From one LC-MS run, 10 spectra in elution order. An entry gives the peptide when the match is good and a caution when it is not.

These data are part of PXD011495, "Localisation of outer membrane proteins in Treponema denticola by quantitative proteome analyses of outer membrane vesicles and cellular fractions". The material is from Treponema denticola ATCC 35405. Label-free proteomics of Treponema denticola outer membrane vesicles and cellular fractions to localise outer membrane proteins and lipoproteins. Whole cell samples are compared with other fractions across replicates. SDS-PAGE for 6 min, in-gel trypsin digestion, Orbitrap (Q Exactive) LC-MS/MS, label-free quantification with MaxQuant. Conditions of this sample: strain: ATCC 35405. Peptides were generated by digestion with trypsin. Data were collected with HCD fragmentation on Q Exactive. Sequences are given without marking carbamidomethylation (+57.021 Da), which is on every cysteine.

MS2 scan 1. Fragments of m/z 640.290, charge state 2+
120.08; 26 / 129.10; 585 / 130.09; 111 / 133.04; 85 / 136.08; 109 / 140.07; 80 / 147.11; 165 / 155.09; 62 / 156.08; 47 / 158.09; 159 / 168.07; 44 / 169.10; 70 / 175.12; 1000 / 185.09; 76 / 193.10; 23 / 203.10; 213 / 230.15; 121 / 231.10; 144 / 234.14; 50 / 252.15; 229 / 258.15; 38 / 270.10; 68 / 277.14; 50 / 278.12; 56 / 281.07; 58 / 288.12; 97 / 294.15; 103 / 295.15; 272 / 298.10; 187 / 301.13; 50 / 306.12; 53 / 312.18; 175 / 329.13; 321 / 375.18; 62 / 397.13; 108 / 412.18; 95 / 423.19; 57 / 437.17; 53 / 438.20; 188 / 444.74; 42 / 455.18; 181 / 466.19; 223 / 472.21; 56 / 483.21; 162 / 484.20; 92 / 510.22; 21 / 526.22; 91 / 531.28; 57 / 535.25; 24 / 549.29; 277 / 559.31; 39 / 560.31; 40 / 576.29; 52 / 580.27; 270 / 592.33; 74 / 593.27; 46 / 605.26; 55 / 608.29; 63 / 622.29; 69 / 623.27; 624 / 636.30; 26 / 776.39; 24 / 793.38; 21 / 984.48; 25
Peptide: TEGYKQYDM(+15.99)K at M+1 [0.30]
Explained peaks: 147.11: y1; 294.15: y2; 231.10: b2; 288.12: b3; 129.10: y1-H2O; 130.09: y1-NH3; 230.15: y2-CH4SO; 984.48: y8-CH4SO; 580.27: y9-H2O^2+; 203.10: a2; 136.08: imm Y

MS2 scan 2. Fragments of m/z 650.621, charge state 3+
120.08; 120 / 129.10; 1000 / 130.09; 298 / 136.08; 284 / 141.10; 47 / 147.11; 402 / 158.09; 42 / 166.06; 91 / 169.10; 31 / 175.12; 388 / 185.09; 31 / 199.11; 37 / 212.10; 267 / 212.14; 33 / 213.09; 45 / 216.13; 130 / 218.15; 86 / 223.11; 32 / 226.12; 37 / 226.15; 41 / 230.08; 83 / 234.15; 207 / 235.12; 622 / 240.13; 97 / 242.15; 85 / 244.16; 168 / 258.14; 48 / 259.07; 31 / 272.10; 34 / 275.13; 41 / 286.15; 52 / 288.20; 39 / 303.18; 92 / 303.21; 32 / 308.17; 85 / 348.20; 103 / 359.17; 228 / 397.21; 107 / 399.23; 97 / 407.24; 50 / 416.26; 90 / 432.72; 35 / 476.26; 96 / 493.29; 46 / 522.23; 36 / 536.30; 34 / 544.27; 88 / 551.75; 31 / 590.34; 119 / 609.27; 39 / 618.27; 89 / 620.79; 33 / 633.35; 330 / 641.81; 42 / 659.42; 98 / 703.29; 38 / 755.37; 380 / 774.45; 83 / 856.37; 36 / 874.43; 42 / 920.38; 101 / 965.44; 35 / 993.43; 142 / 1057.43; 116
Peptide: KEM(+15.99)EEAGEHHPNFYSK at M+1 [0.98]
Calculated monoisotopic mass: 1947.8421 Da
Explained peaks: 147.11: y1; 234.15: y2; 397.21: y3; 199.11: y3^2+; 544.27: y4; 755.37: y6; 258.14: b2; 1057.43: b9; 703.29: b12^2+; 129.10: y1-H2O; 130.09: y1-NH3; 216.13: y2-H2O; 240.13: b2-H2O; 856.37: b8-CH4SO; 993.43: b9-CH4SO; 359.17: int PNF; 522.23: int PNFY; 609.27: int PNFYS; 120.08: imm F; 136.08: imm Y

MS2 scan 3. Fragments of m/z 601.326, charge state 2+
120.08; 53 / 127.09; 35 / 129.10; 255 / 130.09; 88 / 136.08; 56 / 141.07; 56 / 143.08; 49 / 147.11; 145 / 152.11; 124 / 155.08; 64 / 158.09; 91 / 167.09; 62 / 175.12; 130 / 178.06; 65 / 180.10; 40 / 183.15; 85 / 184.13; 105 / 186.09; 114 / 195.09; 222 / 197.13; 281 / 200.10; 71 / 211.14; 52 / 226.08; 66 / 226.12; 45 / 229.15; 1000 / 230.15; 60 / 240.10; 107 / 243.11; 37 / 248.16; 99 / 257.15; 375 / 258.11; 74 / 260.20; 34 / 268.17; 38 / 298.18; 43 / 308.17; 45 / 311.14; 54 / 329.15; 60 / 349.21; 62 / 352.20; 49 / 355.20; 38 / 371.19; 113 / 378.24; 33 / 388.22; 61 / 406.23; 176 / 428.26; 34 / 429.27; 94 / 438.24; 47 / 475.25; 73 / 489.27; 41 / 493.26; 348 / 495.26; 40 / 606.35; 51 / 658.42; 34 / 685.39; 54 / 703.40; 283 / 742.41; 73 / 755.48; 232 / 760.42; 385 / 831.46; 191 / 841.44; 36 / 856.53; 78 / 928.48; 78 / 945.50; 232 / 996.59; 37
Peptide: LE(+14.02)NAGPLSGTTK [0.90]
Calculated monoisotopic mass: 1200.6350 Da
Explained peaks: 147.11: y1; 248.16: y2; 349.21: y3; 406.23: y4; 493.26: y5; 606.35: y6; 703.40: y7; 352.20: y7^2+; 760.42: y8; 831.46: y9; 945.50: y10; 257.15: b2; 371.19: b3; 129.10: y1-H2O; 130.09: y1-NH3; 388.22: y4-H2O; 475.25: y5-H2O; 685.39: y7-H2O; 742.41: y8-H2O; 928.48: y10-NH3; 229.15: a2; 127.09: int GP-CO; 155.08: int GP; 158.09: int NA-CO; 183.15: int PL-CO; 186.09: int NA; 211.14: int PL; 226.12: int AGP; 240.10: int E(+14.02)N-H2O; 243.11: int NAG; 258.11: int E(+14.02)N; 268.17: int GPL; 298.18: int PLS; 311.14: int E(+14.02)NA-H2O; 329.15: int E(+14.02)NA; 355.20: int GPLS

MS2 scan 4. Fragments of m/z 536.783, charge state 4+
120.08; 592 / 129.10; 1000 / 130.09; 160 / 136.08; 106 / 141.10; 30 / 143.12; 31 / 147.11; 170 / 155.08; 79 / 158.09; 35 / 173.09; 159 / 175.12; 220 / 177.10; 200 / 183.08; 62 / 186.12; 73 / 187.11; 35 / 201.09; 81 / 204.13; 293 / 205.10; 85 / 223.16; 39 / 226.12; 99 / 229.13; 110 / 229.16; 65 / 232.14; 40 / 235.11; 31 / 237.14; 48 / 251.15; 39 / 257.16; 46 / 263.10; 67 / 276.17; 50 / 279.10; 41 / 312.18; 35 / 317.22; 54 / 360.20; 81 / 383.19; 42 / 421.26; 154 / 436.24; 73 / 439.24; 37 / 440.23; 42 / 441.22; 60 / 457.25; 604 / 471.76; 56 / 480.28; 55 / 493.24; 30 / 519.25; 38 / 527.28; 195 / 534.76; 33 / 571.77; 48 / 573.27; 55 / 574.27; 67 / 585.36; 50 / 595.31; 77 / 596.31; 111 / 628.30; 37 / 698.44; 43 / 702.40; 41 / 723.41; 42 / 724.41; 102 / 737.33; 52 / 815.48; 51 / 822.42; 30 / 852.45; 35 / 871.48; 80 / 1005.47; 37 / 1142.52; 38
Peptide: GFVHLNREDTFELKPQGR at M+1 [0.90]
Calculated monoisotopic mass: 2142.0970 Da
Explained peaks: 175.12: y1; 232.14: y2; 360.20: y3; 457.25: y4; 229.13: y4^2+; 698.44: y6; 205.10: b2; 441.22: b4; 534.76: b9^2+; 595.31: b15^3+; 158.09: y1-NH3; 439.24: y4-H2O; 440.23: y4-NH3; 177.10: a2; 276.17: a3; 120.08: imm F

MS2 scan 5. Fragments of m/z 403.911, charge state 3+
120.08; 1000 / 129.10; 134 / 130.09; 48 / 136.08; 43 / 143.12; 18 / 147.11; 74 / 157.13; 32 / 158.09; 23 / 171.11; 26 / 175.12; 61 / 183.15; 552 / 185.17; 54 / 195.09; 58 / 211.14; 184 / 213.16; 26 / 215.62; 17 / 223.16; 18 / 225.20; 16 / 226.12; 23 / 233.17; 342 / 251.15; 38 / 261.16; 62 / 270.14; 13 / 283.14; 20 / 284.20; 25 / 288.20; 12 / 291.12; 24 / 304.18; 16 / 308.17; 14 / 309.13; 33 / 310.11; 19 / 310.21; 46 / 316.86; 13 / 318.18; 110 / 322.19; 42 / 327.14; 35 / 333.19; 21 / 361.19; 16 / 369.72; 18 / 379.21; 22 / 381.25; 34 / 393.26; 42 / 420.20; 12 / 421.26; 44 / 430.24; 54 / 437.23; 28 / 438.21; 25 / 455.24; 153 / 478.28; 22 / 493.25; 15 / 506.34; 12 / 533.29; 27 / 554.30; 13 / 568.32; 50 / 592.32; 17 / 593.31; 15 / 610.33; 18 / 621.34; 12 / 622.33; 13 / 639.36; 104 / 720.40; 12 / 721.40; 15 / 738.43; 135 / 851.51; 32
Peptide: FLPIVALHGNK at M+1 [0.99]
Calculated monoisotopic mass: 1207.7077 Da
Explained peaks: 147.11: y1; 318.18: y3; 455.24: y4; 568.32: y5; 639.36: y6; 738.43: y7; 369.72: y7^2+; 851.51: y8; 316.86: y9^3+; 261.16: b2; 129.10: y1-H2O; 130.09: y1-NH3; 437.23: y4-H2O; 438.21: y4-NH3; 622.33: y6-NH3; 721.40: y7-NH3; 233.17: a2; 143.12: int VA-CO; 171.11: int VA; 183.15: int LP-CO; 185.17: int IV-CO; 195.09: int HG; 211.14: int LP; 213.16: int IV; 223.16: int LH-CO; 251.15: int LH; 284.20: int IVA; 308.17: int LHG; 309.13: int HGN; 310.21: int PIV; 322.19: int ALH; 379.21: int ALHG; 381.25: int PIVA; 421.26: int VALH; 120.08: imm F

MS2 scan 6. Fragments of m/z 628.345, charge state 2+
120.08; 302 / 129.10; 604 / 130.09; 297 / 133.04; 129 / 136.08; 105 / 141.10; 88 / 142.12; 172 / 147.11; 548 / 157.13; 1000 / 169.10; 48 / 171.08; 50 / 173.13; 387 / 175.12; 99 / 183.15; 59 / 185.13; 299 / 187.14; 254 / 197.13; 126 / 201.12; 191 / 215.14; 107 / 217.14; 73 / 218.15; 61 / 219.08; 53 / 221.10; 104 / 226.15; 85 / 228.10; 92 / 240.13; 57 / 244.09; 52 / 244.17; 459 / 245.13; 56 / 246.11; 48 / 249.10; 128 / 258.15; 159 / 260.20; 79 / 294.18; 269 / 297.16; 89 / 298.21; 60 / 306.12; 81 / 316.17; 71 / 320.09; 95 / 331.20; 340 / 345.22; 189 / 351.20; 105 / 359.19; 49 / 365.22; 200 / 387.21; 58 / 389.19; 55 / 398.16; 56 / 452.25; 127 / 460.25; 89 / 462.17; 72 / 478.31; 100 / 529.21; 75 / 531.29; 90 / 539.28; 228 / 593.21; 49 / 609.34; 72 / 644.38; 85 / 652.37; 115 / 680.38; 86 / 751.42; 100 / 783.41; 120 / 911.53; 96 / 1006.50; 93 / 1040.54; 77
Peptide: ITSGLMISTGFK at M+1 [0.99]
Calculated monoisotopic mass: 1253.6690 Da
Explained peaks: 147.11: y1; 294.18: y2; 351.20: y3; 452.25: y4; 539.28: y5; 652.37: y6; 783.41: y7; 1040.54: y10; 215.14: b2; 359.19: b4; 129.10: y1-H2O; 130.09: y1-NH3; 197.13: b2-H2O; 187.14: a2; 331.20: a4; 228.10: int TSG-H2O; 240.13: int SGL-H2O; 246.11: int TSG; 258.15: int SGL; 389.19: int SGLM; 120.08: imm F

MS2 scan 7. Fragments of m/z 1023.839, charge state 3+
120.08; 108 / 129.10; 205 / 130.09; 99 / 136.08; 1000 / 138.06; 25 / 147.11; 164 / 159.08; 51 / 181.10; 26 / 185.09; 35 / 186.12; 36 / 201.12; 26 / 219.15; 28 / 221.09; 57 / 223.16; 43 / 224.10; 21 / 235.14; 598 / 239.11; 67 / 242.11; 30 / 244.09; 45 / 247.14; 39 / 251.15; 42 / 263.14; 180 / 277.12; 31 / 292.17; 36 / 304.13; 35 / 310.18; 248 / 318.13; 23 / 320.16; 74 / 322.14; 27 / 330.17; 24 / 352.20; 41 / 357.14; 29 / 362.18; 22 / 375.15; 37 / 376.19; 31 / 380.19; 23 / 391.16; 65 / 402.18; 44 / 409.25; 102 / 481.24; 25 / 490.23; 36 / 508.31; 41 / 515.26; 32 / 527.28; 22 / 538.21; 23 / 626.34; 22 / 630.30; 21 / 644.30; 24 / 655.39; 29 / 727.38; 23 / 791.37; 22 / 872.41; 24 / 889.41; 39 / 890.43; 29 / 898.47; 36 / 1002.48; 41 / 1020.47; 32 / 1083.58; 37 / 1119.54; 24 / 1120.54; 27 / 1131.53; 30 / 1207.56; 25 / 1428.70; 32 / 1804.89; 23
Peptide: VYGTTDLYTHIEFVTEDGKNEFVVYK at M+2 [0.90]
Calculated monoisotopic mass: 3066.4862 Da
Explained peaks: 147.11: y1; 310.18: y2; 409.25: y3; 508.31: y4; 655.39: y5; 898.47: y7; 1083.58: y9; 1428.70: y12; 263.14: b2; 320.16: b3; 129.10: y1-H2O; 130.09: y1-NH3; 235.14: a2; 292.17: a3; 159.08: int GT; 186.12: int GK; 201.12: int VT; 219.15: int FV-CO; 221.09: int YG; 223.16: int HI-CO; 239.11: int TH; 244.09: int NE; 247.14: int FV; 251.15: int HI; 277.12: int EF; 304.13: int YGT-H2O; 318.13: int TTD; 322.14: int YGT; 330.17: int TDL; 352.20: int THI; 362.18: int HIE-H2O; 375.15: int GTTD; 376.19: int EFV; 380.19: int HIE; 391.16: int NEF; 402.18: int YTH; 481.24: int THIE; 490.23: int NEFV; 515.26: int LYTH; 120.08: imm F; 136.08: imm Y

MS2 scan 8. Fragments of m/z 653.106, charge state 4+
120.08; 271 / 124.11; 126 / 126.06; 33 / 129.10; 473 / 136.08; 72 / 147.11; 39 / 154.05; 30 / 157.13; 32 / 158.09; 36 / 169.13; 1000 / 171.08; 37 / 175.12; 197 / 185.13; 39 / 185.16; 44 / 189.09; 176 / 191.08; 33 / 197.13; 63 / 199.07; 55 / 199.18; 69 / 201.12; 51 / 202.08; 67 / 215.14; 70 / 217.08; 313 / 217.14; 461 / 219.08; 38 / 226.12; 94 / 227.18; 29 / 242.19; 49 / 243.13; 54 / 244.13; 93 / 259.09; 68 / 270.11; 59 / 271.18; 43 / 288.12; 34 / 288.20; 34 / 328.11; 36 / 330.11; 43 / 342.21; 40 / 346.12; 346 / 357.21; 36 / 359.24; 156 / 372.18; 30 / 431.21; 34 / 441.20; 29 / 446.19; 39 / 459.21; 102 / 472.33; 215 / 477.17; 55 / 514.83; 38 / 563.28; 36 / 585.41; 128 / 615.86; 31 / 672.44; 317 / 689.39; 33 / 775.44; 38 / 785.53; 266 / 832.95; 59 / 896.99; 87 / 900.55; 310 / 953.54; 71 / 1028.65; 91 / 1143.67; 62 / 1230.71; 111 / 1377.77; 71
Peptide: LMSEEILKDTAFSDKDLSIIALR at M+1 [0.99]
Calculated monoisotopic mass: 2607.3830 Da
Explained peaks: 175.12: y1; 288.20: y2; 359.24: y3; 472.33: y4; 585.41: y5; 672.44: y6; 785.53: y7; 900.55: y8; 1028.65: y9; 514.83: y9^2+; 1143.67: y10; 1230.71: y11; 615.86: y11^2+; 1377.77: y12; 689.39: y12^2+; 775.44: y14^2+; 832.95: y15^2+; 896.99: y16^2+; 953.54: y17^2+; 158.09: y1-NH3; 271.18: y2-NH3; 342.21: y3-NH3; 217.14: a2; 157.13: int IA-CO; 185.13: int IA; 189.09: int SE-CO; 191.08: int MS-CO; 199.07: int SE-H2O; 199.18: int IL-CO; 201.12: int LS; 215.14: int EI-CO; 217.08: int SE; 219.08: int MS; 227.18: int IL; 242.19: int LK; 243.13: int EI; 244.13: int KD; 259.09: int EE; 270.11: int DTA-H2O; 288.12: int DTA; 328.11: int SEE-H2O; 346.12: int SEE; 357.21: int LKD; 372.18: int EEI; 446.19: int SDKD; 459.21: int SEEI; 477.17: int MSEE; 120.08: imm F

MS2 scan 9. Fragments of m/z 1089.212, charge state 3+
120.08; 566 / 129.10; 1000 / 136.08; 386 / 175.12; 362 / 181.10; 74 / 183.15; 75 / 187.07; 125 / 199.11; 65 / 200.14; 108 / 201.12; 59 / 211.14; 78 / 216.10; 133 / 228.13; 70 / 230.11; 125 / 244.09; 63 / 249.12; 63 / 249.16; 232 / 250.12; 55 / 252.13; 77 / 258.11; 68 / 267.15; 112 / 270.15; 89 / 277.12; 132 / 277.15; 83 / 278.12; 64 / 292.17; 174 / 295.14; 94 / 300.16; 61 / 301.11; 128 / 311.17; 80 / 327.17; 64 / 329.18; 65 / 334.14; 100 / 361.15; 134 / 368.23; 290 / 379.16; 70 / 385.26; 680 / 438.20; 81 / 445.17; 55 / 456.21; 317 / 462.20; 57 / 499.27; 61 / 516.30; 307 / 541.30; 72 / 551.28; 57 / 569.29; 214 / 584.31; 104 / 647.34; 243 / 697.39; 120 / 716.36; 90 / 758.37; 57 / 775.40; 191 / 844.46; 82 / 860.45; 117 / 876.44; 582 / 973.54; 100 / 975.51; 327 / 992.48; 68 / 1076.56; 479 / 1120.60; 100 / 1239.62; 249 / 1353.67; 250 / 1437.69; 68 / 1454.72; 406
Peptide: LYKPTAGEIFFEGENITNYTVTQMMPLR at M+2 [0.98]
Calculated monoisotopic mass: 3262.6043 Da
Explained peaks: 175.12: y1; 385.26: y3; 516.30: y4; 647.34: y5; 775.40: y6; 876.44: y7; 975.51: y8; 1076.56: y9; 1239.62: y10; 1353.67: y11; 1454.72: y12; 277.15: b2; 860.45: b8; 973.54: b9; 1120.60: b10; 368.23: y3-NH3; 499.27: y4-NH3; 758.37: y6-NH3; 1437.69: y12-NH3; 329.18: b6-NH3^2+; 249.16: a2; 181.10: int PT-H2O; 183.15: int PL-CO; 187.07: int GE; 199.11: int PT; 200.14: int NI-CO; 201.12: int TV; 211.14: int PL; 216.10: int TN; 228.13: int NI; 230.11: int TQ; 244.09: int EN; 249.12: int FE-CO; 250.12: int NY-CO; 252.13: int PTA-H2O; 258.11: int AGE; 267.15: int FF-CO; 270.15: int PTA; 277.12: int FE; 278.12: int NY; 292.17: int YK; 295.14: int FF; 300.16: int GEI; 301.11: int GEN; 327.17: int PTAG; 334.14: int FEG; 361.15: int TQM; 379.16: int TNY; 456.21: int PTAGE; 569.29: int PTAGEI; 120.08: imm F; 136.08: imm Y

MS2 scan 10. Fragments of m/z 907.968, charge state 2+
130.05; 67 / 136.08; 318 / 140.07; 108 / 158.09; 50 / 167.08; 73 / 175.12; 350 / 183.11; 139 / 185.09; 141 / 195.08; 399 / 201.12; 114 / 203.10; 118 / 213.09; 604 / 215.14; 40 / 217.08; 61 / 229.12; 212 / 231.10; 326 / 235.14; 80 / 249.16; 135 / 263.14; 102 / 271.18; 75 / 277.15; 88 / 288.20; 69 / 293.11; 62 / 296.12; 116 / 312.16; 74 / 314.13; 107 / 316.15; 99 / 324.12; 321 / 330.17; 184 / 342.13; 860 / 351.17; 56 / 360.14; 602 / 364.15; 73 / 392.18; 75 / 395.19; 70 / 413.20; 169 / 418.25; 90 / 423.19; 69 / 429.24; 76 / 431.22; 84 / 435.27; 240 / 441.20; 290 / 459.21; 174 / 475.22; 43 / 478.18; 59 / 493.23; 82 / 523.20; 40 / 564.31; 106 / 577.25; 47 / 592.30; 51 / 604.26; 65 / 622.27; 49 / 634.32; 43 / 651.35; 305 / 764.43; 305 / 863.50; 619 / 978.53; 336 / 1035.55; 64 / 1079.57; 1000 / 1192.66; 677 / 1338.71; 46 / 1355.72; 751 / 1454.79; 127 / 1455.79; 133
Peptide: ETEVYITDVISEFLR at M+1 [0.99]
Calculated monoisotopic mass: 1812.9145 Da
Explained peaks: 175.12: y1; 288.20: y2; 435.27: y3; 564.31: y4; 651.35: y5; 764.43: y6; 863.50: y7; 978.53: y8; 1079.57: y9; 1192.66: y10; 1355.72: y11; 1454.79: y12; 231.10: b2; 360.14: b3; 459.21: b4; 622.27: b5; 158.09: y1-NH3; 271.18: y2-NH3; 418.25: y3-NH3; 634.32: y5-NH3; 213.09: b2-H2O; 342.13: b3-H2O; 441.20: b4-H2O; 604.26: b5-H2O; 203.10: a2; 431.22: a4; 183.11: int IS-H2O; 201.12: int IS; 215.14: int IT; 217.08: int TD; 229.12: int EV; 235.14: int VY-CO; 249.16: int YI-CO; 263.14: int VY; 277.15: int YI; 312.16: int TEV-H2O; 316.15: int TDV; 330.17: int TEV; 364.15: int SEF; 392.18: int EVY; 429.24: int ITDV; 493.23: int TEVY; 136.08: imm Y; 1455.79: y12 M+1